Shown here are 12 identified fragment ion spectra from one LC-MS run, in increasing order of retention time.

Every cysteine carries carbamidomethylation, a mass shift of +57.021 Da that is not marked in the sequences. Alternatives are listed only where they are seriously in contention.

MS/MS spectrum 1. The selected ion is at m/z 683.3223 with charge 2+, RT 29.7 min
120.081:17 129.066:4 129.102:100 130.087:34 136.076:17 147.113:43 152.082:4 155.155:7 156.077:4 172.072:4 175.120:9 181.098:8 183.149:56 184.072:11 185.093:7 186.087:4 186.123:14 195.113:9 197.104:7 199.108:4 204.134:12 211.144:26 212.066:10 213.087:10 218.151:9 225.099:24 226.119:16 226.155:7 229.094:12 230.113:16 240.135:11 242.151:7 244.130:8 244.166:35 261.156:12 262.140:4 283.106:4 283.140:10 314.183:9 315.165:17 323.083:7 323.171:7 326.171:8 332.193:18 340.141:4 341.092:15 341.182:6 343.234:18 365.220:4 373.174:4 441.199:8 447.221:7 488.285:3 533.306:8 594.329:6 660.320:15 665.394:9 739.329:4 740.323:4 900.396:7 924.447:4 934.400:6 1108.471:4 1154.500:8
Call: HSYSCGIAGVQGK via the M+2 peak, probable
Peak identities: 129.102 y1-H2O; 130.087 y1-NH3; 136.076 Y immonium; 147.113 y1; 186.123 y2-H2O; 197.104 a2; 204.134 y2; 225.099 b2; 242.151 int GIA; 314.183 y3-H2O; 315.165 y3-NH3; 332.193 y3; 365.220 y8²⁺; 488.285 y5

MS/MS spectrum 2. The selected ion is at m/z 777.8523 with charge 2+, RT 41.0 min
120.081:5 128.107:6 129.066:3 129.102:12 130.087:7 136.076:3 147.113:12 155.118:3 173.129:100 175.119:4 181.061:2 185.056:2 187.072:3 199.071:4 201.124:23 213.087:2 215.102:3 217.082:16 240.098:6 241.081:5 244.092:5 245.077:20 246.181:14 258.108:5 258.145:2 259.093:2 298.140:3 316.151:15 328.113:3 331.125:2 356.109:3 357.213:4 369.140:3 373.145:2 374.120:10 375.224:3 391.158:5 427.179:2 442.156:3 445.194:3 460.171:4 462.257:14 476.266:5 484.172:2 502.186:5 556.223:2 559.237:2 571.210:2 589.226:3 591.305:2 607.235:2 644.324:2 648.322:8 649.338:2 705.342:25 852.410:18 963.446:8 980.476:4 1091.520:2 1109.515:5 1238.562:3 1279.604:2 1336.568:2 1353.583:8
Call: TVDEEQFGGESEVK via the M+1 peak, secure
Peak identities: 120.081 F immonium; 129.102 y1-H2O; 130.087 y1-NH3; 147.113 y1; 173.129 a2; 187.072 int GE; 199.071 int ES-H2O; 201.124 b2; 215.102 int VD; 217.082 int ES; 240.098 int EQ-H2O; 241.081 int EE-H2O; 244.092 int GGE; 245.077 int DE; 246.181 y2; 258.108 int EQ; 259.093 int EE; 298.140 b3-H2O; 316.151 b3; 331.125 int GGES; 356.109 int DEE-H2O; 357.213 y3-H2O; 374.120 int DEE; 375.224 y3; 427.179 b4-H2O; 445.194 b4; 462.257 y4; 556.223 b5-H2O; 591.305 y5; 648.322 y6; 705.342 y7; 852.410 y8; 963.446 y9-NH3; 980.476 y9; 1109.515 y10; 1238.562 y11; 1336.568 y12-NH3; 1353.583 y12

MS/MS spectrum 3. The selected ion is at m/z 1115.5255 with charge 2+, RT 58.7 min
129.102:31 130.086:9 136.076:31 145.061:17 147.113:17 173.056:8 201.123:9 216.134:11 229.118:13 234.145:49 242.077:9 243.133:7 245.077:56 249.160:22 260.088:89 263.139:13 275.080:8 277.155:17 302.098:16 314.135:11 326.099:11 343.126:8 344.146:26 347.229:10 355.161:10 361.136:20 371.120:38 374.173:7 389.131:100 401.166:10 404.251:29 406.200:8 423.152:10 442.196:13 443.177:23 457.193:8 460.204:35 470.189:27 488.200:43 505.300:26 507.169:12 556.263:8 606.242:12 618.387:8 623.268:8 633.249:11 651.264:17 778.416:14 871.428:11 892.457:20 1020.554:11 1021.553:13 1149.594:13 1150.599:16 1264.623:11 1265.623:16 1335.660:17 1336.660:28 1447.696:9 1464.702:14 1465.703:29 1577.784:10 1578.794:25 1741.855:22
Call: SGDEVYLEADEKNCLTGLSK via the M+2 peak, secure
Peak identities: 129.102 y1-H2O; 130.086 y1-NH3; 136.076 Y immonium; 145.061 b2; 147.113 y1; 173.056 int GD; 201.123 int LS; 216.134 y2-H2O; 229.118 int EV; 234.145 y2; 242.077 b3-H2O; 243.133 int LE; 245.077 int DE; 249.160 int YL-CO; 260.088 b3; 263.139 int VY; 275.080 int NC; 277.155 int YL; 302.098 int GDE; 344.146 int DEV; 347.229 y3; 361.136 a4; 371.120 b4-H2O; 389.131 b4; 401.166 int GDEV; 404.251 y4; 406.200 int YLE; 460.204 a5; 470.189 b5-H2O; 488.200 b5; 505.300 y5; 618.387 y6; 623.268 a6; 633.249 b6-H2O; 651.264 b6; 778.416 y7; 892.457 y8; 1020.554 y9; 1021.553 y9 M+1; 1149.594 y10; 1150.599 y10 M+1; 1264.623 y11; 1265.623 y11 M+1; 1335.660 y12; 1336.660 y12 M+1; 1464.702 y13; 1465.703 y13 M+1; 1577.784 y14; 1578.794 y14 M+1

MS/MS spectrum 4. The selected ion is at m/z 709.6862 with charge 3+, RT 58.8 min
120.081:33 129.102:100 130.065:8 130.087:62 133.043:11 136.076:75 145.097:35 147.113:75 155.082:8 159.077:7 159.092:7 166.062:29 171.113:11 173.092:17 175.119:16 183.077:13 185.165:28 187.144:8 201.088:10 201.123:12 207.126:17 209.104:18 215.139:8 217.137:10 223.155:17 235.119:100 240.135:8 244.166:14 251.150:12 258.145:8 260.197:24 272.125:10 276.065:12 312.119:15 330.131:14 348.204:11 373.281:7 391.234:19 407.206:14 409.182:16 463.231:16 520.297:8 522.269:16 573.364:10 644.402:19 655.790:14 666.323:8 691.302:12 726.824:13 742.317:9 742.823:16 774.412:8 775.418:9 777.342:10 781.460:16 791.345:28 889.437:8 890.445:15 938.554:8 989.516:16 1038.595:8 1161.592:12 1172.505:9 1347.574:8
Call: TAPHIDCYETGVHAAELLK via the M+2 peak, secure
Peak identities: 129.102 y1-H2O; 130.087 y1-NH3; 133.043 C(cam) immonium; 136.076 Y immonium; 145.097 a2; 147.113 y1; 155.082 b2-H2O; 173.092 b2; 187.144 y3²⁺; 240.135 int TGV-H2O; 258.145 int TGV; 260.197 y2; 272.125 int AAE; 348.204 int PHI; 373.281 y3; 391.234 y7²⁺; 407.206 b4; 409.182 int HAAE; 463.231 int PHID; 520.297 b5; 573.364 y5; 644.402 y6; 777.342 b7-H2O; 781.460 y7; 1038.595 y10

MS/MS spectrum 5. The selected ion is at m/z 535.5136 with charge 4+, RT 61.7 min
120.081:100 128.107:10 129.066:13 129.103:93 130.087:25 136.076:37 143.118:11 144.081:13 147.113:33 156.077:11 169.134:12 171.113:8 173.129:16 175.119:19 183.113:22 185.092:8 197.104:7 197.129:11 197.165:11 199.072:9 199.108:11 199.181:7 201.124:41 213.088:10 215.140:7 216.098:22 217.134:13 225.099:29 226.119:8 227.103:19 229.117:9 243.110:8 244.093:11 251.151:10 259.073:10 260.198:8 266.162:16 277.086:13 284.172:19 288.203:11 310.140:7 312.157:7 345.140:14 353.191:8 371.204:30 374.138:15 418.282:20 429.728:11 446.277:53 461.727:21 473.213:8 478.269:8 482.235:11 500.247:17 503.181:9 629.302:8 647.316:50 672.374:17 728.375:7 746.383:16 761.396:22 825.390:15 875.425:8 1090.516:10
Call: KFGLPEM[Oxidation]EVTNEVFESHK via the M+2 peak, secure
Peak identities: 120.081 F immonium; 129.103 y1-H2O; 130.087 y1-NH3; 147.113 y1; 266.162 y2-H2O; 284.172 y2; 345.140 int TNE; 353.191 y3-H2O; 371.204 y3; 374.138 int PEM[Oxidation]; 418.282 a4; 446.277 b4; 482.235 y4-H2O; 500.247 y4; 503.181 int PEM[Oxidation]E; 629.302 y5-H2O; 647.316 y5; 672.374 b6; 728.375 y6-H2O; 746.383 y6; 875.425 y7; 1090.516 y9

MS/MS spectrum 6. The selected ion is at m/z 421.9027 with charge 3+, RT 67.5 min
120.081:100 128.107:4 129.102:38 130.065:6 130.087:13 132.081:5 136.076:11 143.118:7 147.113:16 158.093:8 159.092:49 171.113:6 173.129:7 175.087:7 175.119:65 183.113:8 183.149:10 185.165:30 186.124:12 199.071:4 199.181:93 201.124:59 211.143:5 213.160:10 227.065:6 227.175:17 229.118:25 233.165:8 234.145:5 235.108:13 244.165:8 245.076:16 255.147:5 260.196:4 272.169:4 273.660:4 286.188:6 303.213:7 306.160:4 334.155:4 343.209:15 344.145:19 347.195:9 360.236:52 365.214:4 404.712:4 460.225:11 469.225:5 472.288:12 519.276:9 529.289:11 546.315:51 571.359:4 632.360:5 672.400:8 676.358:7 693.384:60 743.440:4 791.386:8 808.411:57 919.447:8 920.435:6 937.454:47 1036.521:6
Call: LIVEDFWGKR via the M+1 peak, secure
Peak identities: 120.081 F immonium; 158.093 y1-NH3; 159.092 W immonium; 175.119 y1; 185.165 int IV-CO; 186.124 int GK; 199.181 a2; 201.124 int VE-CO; 213.160 int IV; 227.065 int ED-H2O; 227.175 b2; 229.118 int VE; 245.076 int ED; 273.660 y4²⁺; 286.188 y2-NH3; 303.213 y2; 306.160 int FW-CO; 334.155 int FW; 343.209 y3-NH3; 344.145 int VED; 347.195 y5²⁺; 360.236 y3; 404.712 y6²⁺; 460.225 y7-H2O²⁺; 469.225 y7²⁺; 529.289 y4-NH3; 546.315 y4; 676.358 y5-NH3; 693.384 y5; 791.386 y6-NH3; 808.411 y6; 919.447 y7-H2O; 920.435 y7-NH3; 937.454 y7; 1036.521 y8

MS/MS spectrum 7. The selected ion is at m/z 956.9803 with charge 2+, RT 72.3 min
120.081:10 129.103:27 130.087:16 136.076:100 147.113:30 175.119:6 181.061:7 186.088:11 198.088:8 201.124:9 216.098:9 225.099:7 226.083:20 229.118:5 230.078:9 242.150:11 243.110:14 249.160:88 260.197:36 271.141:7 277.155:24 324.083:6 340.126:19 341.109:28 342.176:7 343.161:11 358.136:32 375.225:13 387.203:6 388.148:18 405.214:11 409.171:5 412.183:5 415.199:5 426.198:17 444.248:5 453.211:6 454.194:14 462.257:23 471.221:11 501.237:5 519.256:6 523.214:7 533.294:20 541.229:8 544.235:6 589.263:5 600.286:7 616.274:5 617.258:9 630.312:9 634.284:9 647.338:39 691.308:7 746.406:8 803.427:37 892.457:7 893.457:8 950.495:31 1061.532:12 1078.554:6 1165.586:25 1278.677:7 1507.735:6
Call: YIQNDLSQFGVNASDIK via the M+1 peak, secure
Peak identities: 120.081 F immonium; 129.103 y1-H2O; 130.087 y1-NH3; 136.076 Y immonium; 147.113 y1; 186.088 int NA; 198.088 int SQ-H2O; 201.124 int LS; 216.098 int SQ; 229.118 int DL; 230.078 int ND; 242.150 int IQ; 243.110 int QN; 249.160 a2; 260.197 y2; 271.141 int GVN; 277.155 b2; 342.176 int GVNA; 343.161 int NDL; 358.136 int QND; 375.225 y3; 387.203 b3-H2O; 388.148 int NASD; 405.214 b3; 444.248 y4-H2O; 462.257 y4; 471.221 int IQND; 519.256 b4; 533.294 y5; 616.274 b5-H2O; 617.258 b5-NH3; 630.312 y6-NH3; 634.284 b5; 647.338 y6; 746.406 y7; 803.427 y8; 950.495 y9; 1061.532 y10-NH3; 1078.554 y10; 1165.586 y11; 1278.677 y12; 1507.735 y14

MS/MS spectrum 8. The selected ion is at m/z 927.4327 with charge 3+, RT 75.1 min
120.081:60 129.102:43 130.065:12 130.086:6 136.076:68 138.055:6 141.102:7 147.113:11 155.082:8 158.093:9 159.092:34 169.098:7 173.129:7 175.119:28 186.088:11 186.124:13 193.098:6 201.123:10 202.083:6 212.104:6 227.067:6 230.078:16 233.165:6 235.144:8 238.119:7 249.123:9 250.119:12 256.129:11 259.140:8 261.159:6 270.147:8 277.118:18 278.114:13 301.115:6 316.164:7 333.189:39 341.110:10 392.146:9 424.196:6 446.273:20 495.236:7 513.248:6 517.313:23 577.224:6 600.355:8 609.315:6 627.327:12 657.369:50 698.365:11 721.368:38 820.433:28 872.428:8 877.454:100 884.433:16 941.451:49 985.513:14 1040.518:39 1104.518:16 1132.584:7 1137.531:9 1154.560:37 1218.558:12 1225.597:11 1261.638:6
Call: GKGPTWASSLFEDNANYGYGM[Oxidation]ALGTR via the M+1 peak, secure
Peak identities: 120.081 F immonium; 136.076 Y immonium; 155.082 int GP; 158.093 y1-NH3; 159.092 W immonium; 169.098 b2-NH3; 173.129 int SL-CO; 175.119 y1; 186.088 int NA; 186.124 b2; 201.123 int SL; 202.083 int DN-CO; 230.078 int DN; 233.165 int LF-CO; 238.119 int GPT-H2O; 249.123 int FE-CO; 250.119 int NY-CO; 256.129 int GPT; 259.140 y2-NH3; 261.159 int LF; 277.118 int FE; 278.114 int NY; 301.115 int DNA; 316.164 y3-NH3; 333.189 y3; 392.146 int FED; 446.273 y4; 517.313 y5; 609.315 b6-H2O; 627.327 b6; 657.369 y7-CH4SO; 698.365 b7; 721.368 y7; 820.433 y8-CH4SO; 872.428 b9; 877.454 y9-CH4SO; 884.433 y8; 941.451 y9; 985.513 b10; 1040.518 y10-CH4SO; 1104.518 y10; 1132.584 b11; 1154.560 y11-CH4SO; 1218.558 y11; 1225.597 y12-CH4SO

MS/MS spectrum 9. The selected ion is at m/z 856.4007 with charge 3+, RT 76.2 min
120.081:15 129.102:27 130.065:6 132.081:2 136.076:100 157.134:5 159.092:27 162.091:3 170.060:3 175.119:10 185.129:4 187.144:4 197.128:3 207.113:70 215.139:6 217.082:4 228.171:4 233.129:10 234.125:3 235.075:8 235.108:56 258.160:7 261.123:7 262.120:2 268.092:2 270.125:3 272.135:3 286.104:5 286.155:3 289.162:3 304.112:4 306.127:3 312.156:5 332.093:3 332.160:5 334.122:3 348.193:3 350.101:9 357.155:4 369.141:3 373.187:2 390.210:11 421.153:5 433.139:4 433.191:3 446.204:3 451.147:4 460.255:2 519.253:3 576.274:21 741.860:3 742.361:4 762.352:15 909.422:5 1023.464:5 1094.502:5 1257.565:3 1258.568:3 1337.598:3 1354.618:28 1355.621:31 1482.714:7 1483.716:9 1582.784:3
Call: YALTDSM[Oxidation]WVKPYANFWGETNR via the M+2 peak, probable; alternatively YALTDSMW[Oxidation]VKPYANFWGETNR via the M+2 peak, outside chance
Same sequence; the site is what is uncertain.
Peak identities (top candidate): 120.081 F immonium; 136.076 Y immonium; 157.134 int AL-CO; 159.092 W immonium; 175.119 y1; 185.129 int AL; 187.144 int LT-CO; 197.128 int LT-H2O; 207.113 a2; 215.139 int LT; 217.082 int TD; 228.171 int VK; 233.129 int PY-CO; 234.125 int NF-CO; 235.075 int SM[Oxidation]; 235.108 b2; 258.160 int WV-CO; 261.123 int PY; 262.120 int NF; 272.135 y2-NH3; 286.104 int TDS-H2O; 286.155 int WV; 289.162 y2; 304.112 int TDS; 306.127 int M[Oxidation]W-CO; 332.093 int DSM[Oxidation]-H2O; 332.160 int PYA; 334.122 int M[Oxidation]W; 348.193 b3; 350.101 int DSM[Oxidation]; 373.187 y3-NH3; 390.210 y3; 421.153 int SM[Oxidation]W; 433.191 int M[Oxidation]WV; 446.204 int PYAN; 451.147 int TDSM[Oxidation]; 460.255 int KPYA; 519.253 y4; 576.274 y5; 741.860 y12²⁺; 742.361 y12²⁺ M+1; 762.352 y6; 909.422 y7; 1023.464 y8; 1094.502 y9; 1257.565 y10; 1258.568 y10 M+1; 1337.598 y11-NH3; 1354.618 y11; 1355.621 y11 M+1; 1482.714 y12; 1483.716 y12 M+1

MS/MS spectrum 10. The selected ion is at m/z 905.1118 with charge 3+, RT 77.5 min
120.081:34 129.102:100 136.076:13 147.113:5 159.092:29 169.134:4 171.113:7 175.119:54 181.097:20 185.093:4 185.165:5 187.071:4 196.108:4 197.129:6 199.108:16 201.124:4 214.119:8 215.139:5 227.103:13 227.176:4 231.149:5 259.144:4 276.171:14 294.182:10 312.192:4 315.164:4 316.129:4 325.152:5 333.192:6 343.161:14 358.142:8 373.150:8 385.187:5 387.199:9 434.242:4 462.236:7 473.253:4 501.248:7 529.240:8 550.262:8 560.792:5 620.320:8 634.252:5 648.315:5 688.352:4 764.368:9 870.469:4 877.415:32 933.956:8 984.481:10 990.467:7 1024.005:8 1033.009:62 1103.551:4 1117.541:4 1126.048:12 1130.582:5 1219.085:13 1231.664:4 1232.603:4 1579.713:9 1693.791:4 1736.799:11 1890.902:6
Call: FKGEWPTLPEMFEITAERYPDR via the M+1 peak, secure
Peak identities: 120.081 F immonium; 136.076 Y immonium; 159.092 W immonium; 171.113 int PT-CO; 175.119 y1; 181.097 int PT-H2O; 187.071 int GE; 197.129 int TL-H2O; 199.108 int PT; 215.139 int TL; 227.103 int PE; 259.144 b2-NH3; 276.171 b2; 294.182 int PTL-H2O; 312.192 int PTL; 315.164 int KGE; 316.129 int EW; 333.192 b3; 358.142 int PEM; 373.150 int GEW; 385.187 int WPT; 387.199 y3; 434.242 a4; 462.236 b4; 501.248 int KGEW; 550.262 y4; 560.792 y9²⁺; 620.320 a5; 634.252 int PEMFE; 648.315 b5; 688.352 y5-H2O; 764.368 y12²⁺; 877.415 y14²⁺; 933.956 y15²⁺; 984.481 y16²⁺; 990.467 y8-NH3; 1024.005 y17-H2O²⁺; 1033.009 y17²⁺; 1103.551 y9-NH3; 1117.541 y18-NH3²⁺; 1126.048 y18²⁺; 1219.085 y20²⁺; 1232.603 y10-NH3; 1736.799 y14-NH3

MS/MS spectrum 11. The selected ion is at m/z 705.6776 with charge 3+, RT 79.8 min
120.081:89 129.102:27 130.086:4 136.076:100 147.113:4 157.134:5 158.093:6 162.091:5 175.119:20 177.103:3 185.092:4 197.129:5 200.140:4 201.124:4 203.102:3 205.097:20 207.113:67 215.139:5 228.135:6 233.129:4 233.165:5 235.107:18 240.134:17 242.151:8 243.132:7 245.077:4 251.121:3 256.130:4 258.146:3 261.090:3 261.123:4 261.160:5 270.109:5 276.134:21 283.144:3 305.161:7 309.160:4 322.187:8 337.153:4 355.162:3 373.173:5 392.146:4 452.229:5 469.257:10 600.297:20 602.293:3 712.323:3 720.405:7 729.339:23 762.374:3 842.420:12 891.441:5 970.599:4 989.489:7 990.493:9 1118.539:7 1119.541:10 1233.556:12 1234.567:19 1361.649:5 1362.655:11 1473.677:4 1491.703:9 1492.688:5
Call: AYFGAIEKDEFIEMFFR via the M+2 peak, secure
Peak identities: 120.081 F immonium; 136.076 Y immonium; 158.093 y1-NH3; 175.119 y1; 177.103 int FG-CO; 205.097 int FG; 207.113 a2; 215.139 int IE-CO; 233.165 int FI-CO; 235.107 b2; 240.134 int EK-H2O; 242.151 int GAI; 243.132 int IE; 245.077 int DE; 258.146 int EK; 261.090 int EM; 261.160 int FI; 276.134 int FGA; 305.161 y2-NH3; 322.187 y2; 355.162 int EKD-H2O; 373.173 int EKD; 392.146 int DEF; 452.229 y3-NH3; 469.257 y3; 600.297 y4; 712.323 y5-NH3; 729.339 y5; 842.420 y6; 989.489 y7; 990.493 y7 M+1; 1118.539 y8; 1119.541 y8 M+1; 1233.556 y9; 1234.567 y9 M+1; 1361.649 y10; 1362.655 y10 M+1; 1473.677 y11-NH3

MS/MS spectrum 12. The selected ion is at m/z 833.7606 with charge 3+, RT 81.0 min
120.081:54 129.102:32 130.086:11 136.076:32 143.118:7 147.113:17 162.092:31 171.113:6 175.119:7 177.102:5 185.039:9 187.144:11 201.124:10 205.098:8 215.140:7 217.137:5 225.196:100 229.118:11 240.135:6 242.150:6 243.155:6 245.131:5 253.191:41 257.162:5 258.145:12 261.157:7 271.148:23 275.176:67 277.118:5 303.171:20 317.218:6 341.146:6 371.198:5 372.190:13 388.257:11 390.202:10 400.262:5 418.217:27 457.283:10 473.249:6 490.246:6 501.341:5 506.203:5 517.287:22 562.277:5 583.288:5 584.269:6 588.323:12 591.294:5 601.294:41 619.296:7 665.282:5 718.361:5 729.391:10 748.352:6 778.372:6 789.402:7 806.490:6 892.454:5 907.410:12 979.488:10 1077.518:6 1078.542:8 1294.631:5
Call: [Delta:H(2)C(2)]-LLFGFGNIGIM[Oxidation]TDVSYKPDQNK, probable
Peak identities: 120.081 F immonium; 129.102 y1-H2O; 130.086 y1-NH3; 136.076 Y immonium; 143.118 int IG-CO; 147.113 y1; 171.113 int IG; 177.102 int FG-CO; 205.098 int FG; 225.196 a2; 253.191 b2; 261.157 y2; 341.146 int PDQ; 372.190 y3-NH3; 400.262 b3; 457.283 b4; 490.246 y8²⁺; 583.288 y5-H2O; 584.269 y5-NH3; 601.294 y5; 729.391 y6; 892.454 y7; 979.488 y8; 1294.631 y11

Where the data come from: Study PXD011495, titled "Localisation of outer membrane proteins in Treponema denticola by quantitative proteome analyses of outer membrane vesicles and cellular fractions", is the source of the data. Organism: Treponema denticola ATCC 35405. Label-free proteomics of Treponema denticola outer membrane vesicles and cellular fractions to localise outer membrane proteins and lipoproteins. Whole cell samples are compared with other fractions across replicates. Sample details: strain: ATCC 35405. The digest was prepared with trypsin. The spectra come from Q Exactive, and fragmentation was by HCD.